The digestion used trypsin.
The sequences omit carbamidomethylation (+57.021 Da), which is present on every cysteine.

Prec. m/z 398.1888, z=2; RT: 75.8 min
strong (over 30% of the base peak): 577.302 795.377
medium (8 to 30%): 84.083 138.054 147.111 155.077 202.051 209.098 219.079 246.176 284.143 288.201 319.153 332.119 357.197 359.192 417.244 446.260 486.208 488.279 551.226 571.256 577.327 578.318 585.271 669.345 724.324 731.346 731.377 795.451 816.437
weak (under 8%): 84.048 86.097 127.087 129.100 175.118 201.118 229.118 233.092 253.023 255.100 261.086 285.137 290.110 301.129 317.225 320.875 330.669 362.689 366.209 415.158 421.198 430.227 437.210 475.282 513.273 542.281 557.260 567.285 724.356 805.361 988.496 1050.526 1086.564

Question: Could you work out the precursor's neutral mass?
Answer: Taking the proton mass 1.00728 off the m/z and then multiplying by 2 gives 794.363 Da.

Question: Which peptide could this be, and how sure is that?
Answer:
1. AM[+15.9949]MEAVK (prob. 99%)

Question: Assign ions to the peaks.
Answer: y(5) (577.302), y(6) (724.324), y(2) (246.176), b(2) (219.079), y(1) (147.111), y(4) (446.260), b(4)-64 (415.158), y(1)-18 (129.100)

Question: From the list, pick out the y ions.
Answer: y1, y2, y4, y5 and y6.

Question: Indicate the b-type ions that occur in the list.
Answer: b2.

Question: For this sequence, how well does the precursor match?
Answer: Calculation gives m/z 398.1906, hence an error of -4.5 ppm.